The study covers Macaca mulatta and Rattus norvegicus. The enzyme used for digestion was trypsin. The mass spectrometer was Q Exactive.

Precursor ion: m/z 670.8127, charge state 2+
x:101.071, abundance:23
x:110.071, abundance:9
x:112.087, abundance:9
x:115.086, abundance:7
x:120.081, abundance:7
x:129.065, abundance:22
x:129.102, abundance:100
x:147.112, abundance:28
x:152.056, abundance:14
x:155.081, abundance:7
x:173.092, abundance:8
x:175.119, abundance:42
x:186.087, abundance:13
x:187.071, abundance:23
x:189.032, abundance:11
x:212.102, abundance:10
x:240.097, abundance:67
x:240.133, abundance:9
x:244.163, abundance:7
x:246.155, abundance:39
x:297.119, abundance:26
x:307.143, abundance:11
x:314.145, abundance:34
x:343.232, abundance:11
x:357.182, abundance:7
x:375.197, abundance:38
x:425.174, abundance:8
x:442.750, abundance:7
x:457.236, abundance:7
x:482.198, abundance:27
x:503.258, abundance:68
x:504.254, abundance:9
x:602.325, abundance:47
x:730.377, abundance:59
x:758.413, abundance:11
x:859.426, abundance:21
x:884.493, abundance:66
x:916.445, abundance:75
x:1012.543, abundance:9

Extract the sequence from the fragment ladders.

Neutral precursor mass: 1339.611 Da, from m/z 670.8127 at charge 2+.

y ions: C-terminus first, starting mass water plus a proton (19.018):
y1 175.119: +156.101 = R
y2 246.155: +71.036 = A
y3 375.197: +129.042 = E
y4 503.258: +128.061 = Q
y5 602.325: +99.067 = V
y6 730.377: +128.052 = Q
y7 859.426: +129.049 = E
y8 916.445: +57.019 = G
MH+ - last y ion: 424.17 = unidentified residues

b-ion ladder, read starting at the N-terminus, from a single proton (1.007):
b? 240.097: +239.090 = unidentified residues
b? 297.119: +57.022 = G
b? 425.174: +128.055 = Q
b? 482.198: +57.024 = G

From these steps alone: [239.090]GQGEQVQEAR.

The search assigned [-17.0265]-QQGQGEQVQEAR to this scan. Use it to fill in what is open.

[-17.0265]-QQ weighs 239.091, for the gap of 239.090.
Peptide mass: 1339.612 Da (calculated).

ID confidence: 99%
Peaks accounted for:
mz,ion
916.445,y(8)
503.258,y(4)
240.097,b(2)
730.377,y(6)
602.325,y(5)
175.119,y(1)
246.155,y(2)
375.197,y(3)
314.145,internal-QGQ
482.198,b(5)
297.119,b(3)
101.071,imm. Q
187.071,internal-GE
859.426,y(7)
186.087,internal-QG
212.102,a(2)
112.087,imm. R-NH3
425.174,b(4)
357.182,y(3)-H2O